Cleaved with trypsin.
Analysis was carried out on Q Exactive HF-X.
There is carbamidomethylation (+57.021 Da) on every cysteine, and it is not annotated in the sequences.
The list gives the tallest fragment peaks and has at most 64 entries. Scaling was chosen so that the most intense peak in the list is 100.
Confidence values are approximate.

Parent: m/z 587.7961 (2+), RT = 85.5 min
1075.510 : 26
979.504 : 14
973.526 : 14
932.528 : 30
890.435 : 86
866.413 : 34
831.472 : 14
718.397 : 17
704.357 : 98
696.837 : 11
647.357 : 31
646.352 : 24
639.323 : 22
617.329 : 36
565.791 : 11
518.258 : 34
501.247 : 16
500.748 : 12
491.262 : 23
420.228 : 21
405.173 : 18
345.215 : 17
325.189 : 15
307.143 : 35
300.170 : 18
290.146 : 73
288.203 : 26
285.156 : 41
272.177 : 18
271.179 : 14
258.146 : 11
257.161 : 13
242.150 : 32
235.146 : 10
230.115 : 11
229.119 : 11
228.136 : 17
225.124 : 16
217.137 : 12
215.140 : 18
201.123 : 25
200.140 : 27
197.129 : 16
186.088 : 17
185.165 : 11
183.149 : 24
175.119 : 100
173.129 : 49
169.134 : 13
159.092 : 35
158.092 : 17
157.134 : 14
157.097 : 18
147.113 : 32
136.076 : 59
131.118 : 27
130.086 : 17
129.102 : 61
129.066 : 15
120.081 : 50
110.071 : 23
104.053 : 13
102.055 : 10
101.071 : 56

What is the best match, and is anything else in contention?
VGQWSVLDDR, probability 99%

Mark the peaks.
| m/z | ion |
|---|---|
| 101.071 | imm Q |
| 129.102 | a2 |
| 157.097 | b2 |
| 158.092 | y1-NH3 |
| 159.092 | imm W |
| 175.119 | y1 |
| 186.088 | internal GQ |
| 201.123 | internal LD-CO |
| 229.119 | internal LD |
| 257.161 | a3 |
| 285.156 | b3 |
| 290.146 | y2 |
| 405.173 | y3 |
| 500.748 | y8-H2O^2 |
| 501.247 | internal QWSV |
| 518.258 | y4 |
| 617.329 | y5 |
| 639.323 | b6-H2O |
| 704.357 | y6 |
| 890.435 | y7 |
| 1075.510 | y9 |

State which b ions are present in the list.
b2 and b3.

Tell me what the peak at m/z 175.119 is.
The peak at m/z 175.119 is assigned to y1, which represents the last residue (R), charge 1+.

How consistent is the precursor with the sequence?
From the calculated m/z, 587.7962, an error of -0.2 ppm follows.